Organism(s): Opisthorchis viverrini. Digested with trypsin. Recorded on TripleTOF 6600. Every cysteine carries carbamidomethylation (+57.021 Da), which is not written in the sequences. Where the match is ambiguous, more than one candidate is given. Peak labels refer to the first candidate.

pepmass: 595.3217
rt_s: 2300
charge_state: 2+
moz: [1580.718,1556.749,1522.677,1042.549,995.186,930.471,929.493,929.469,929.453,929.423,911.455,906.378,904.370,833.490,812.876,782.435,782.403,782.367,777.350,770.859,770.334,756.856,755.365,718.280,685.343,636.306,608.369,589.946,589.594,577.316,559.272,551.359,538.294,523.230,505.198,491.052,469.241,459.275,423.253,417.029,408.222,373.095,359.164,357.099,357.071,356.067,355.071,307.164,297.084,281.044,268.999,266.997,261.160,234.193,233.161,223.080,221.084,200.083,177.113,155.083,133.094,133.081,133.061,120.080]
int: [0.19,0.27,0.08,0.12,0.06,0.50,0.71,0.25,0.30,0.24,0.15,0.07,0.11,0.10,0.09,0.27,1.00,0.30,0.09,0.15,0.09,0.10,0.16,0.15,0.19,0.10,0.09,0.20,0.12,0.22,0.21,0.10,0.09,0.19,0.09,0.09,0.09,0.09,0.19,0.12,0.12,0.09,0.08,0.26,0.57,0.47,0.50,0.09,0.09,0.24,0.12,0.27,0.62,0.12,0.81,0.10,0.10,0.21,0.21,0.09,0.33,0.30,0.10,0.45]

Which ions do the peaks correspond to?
{"423.253": "y3 +YIK", "538.294": "y4 +D", "685.343": "y5 +F", "782.403": "y6 +P", "929.469": "y7 +F", "1042.549": "y8 +I", "261.160": "b2 +FI", "408.222": "b3 +F", "911.455": "y7-H2O", "233.161": "a2", "120.080": "F immonium"}

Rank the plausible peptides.
FIFPFDYIK
Conf.: good, 90%

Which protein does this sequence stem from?
C2 domain-containing protein (T265_08582, A0A074ZD10), residues 1843 to 1851; the same sequence is also encoded elsewhere (other genes: 1).

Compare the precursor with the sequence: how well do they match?
The calculated m/z comes out at 595.3182, for an error of +5.8 ppm.